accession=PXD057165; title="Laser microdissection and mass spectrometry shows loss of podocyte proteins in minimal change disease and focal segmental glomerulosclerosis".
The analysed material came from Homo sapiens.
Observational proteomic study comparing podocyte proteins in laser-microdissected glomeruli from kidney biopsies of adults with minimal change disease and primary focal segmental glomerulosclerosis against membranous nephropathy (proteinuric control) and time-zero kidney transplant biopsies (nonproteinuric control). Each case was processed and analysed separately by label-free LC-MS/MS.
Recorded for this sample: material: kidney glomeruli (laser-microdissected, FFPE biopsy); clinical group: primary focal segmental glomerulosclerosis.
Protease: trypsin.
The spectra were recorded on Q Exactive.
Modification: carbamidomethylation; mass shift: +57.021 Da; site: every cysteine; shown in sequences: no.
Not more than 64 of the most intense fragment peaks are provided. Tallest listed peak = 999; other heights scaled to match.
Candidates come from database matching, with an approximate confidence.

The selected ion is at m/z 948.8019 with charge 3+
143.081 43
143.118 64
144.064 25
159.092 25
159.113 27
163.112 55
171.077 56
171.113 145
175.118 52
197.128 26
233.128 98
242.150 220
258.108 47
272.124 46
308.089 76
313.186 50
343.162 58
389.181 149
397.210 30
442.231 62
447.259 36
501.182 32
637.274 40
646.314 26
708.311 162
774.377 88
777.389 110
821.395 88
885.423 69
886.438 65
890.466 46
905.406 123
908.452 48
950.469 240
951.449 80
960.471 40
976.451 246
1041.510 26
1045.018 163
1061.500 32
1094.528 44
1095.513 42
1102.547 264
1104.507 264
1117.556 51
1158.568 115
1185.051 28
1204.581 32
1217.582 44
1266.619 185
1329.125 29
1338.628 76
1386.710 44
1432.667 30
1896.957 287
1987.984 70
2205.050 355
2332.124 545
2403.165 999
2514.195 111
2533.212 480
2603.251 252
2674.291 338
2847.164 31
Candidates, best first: {"AVAAEAQDTATRVQSQLQAMQENVER": "very strong, 99%"}
Formula: C115H194N38O44S
Error: +0.2 ppm
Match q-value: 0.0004
Protein's organism: Homo sapiens
Order taken from the database: A1-V2, A10-T11, R12-Q14, S15-Q16, E22-E25
Assigned peaks: int(AA) (143.081); a(2)+ (143.118); b(2)+ (171.113); y(1)+ (175.118); b(3)+ (242.150); int(QE) (258.108); int(AAE) (272.124); b(4)+ (313.186); int(ENV) (343.162); b(5)+ (442.231); y(5)+ (646.314); y(6)+ (774.377); y(14)-H2O++ (821.395); y(7)+ (905.406); y(15)++ (908.452); y(16)-NH3++ (950.469); y(8)+ (976.451); y(18)++ (1045.018); y(19)++ (1102.547); y(9)+ (1104.507); y(10)+ (1217.582); y(22)++ (1266.619); y(24)-NH3++ (1329.125); y(12)+ (1432.667); y(17)+ (1987.984); y(20)+ (2332.124); y(21)+ (2403.165); y(22)-H2O+ (2514.195); y(23)+ (2603.251); y(24)+ (2674.291)